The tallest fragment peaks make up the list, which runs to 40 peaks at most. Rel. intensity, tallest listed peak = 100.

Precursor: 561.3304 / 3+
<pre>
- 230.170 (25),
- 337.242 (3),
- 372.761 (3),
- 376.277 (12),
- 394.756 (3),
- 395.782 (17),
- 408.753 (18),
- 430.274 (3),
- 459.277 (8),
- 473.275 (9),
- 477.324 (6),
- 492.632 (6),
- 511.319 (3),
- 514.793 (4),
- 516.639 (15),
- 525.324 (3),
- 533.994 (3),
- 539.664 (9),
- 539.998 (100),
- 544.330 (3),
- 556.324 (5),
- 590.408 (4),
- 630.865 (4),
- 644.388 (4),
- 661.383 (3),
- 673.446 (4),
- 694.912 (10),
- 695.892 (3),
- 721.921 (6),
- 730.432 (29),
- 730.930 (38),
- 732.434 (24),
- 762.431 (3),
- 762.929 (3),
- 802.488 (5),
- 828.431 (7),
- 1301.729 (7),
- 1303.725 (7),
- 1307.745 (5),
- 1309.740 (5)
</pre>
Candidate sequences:
#1 (+229.16)-NK(+229.16)DEM(+15.99)LTK(+229.16) (prob. 0.90)
Modifications: a TMT 6/10/11-plex tag on the N-terminus, a TMT 6/10/11-plex tag on K2, oxidation on M5 and a TMT 6/10/11-plex tag on K8
Monoisotopic mass: 1680.9689 Da
Precursor error: +0.3 ppm
Intensity explained: 43%
Bonds covered: 5 of 7
Protein: Reticulocalbin-1 (Rcn1, D3ZUB0)
Location: 289-296
Measured neutral mass: 1680.969 Da
Order taken from the database: N1-D3
Interpreted peaks:
<pre>
- 230.170 (25) (cleaved tag),
- 337.242 (3) (unassigned),
- 372.761 (3) (unassigned),
- 376.277 (12) (y1),
- 394.756 (3) (unassigned),
- 395.782 (17) (unassigned),
- 408.753 (18) (b3 2+),
- 430.274 (3) (unassigned),
- 459.277 (8) (unassigned),
- 473.275 (9) (b4 2+),
- 477.324 (6) (y2),
- 492.632 (6) (unassigned),
- 511.319 (3) (unassigned),
- 514.793 (4) (unassigned),
- 516.639 (15) (unassigned),
- 525.324 (3) (unassigned),
- 533.994 (3) (unassigned),
- 539.664 (9) (unassigned),
- 539.998 (100) (precursor-CH4SO 3+),
- 544.330 (3) (unassigned),
- 556.324 (5) (unassigned),
- 590.408 (4) (y3),
- 630.865 (4) (unassigned),
- 644.388 (4) (unassigned),
- 661.383 (3) (y7-NH3 2+),
- 673.446 (4) (y4-CH4SO),
- 694.912 (10) (unassigned),
- 695.892 (3) (unassigned),
- 721.921 (6) (unassigned),
- 730.432 (29) (unassigned),
- 730.930 (38) (unassigned),
- 732.434 (24) (unassigned),
- 762.431 (3) (unassigned),
- 762.929 (3) (unassigned),
- 802.488 (5) (y5-CH4SO),
- 828.431 (7) (unassigned),
- 1301.729 (7) (unassigned),
- 1303.725 (7) (unassigned),
- 1307.745 (5) (unassigned),
- 1309.740 (5) (unassigned)
</pre>

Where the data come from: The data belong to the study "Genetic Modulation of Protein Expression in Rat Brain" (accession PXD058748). The biological source of the sample is Rattus norvegicus. Digestion of the proteins employed trypsin. Instrument = Orbitrap Fusion; fragmentation = HCD.